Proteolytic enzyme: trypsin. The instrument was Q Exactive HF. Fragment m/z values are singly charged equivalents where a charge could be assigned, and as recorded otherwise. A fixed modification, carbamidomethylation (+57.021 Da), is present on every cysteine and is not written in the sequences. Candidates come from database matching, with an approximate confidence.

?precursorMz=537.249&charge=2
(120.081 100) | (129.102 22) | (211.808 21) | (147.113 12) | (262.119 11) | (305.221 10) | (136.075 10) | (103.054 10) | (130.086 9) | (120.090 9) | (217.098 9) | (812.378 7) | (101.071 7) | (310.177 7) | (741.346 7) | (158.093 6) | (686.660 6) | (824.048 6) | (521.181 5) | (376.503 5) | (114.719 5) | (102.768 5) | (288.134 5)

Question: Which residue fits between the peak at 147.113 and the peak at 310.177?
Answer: That is a gap of 163.064, so it matches tyrosine (Y) (residue mass 163.063).

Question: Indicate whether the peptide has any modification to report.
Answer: No, none.

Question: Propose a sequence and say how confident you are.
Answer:
1) FNASQSEYK (prob. 0.98)

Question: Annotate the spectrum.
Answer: y1 147.113, y2 310.177, y6 741.346, y7 812.378, b2 262.119, y1-H2O 129.102, y1-NH3 130.086, immonium Q 101.071, immonium F 120.081, immonium Y 136.075

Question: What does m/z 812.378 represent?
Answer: m/z 812.378 = y7; the last 7 residues (ASQSEYK), charge 1+.

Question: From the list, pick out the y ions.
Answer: y1, y2, y6 and y7.

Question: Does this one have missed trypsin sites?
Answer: No missed cleavages.

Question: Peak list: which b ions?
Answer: b2.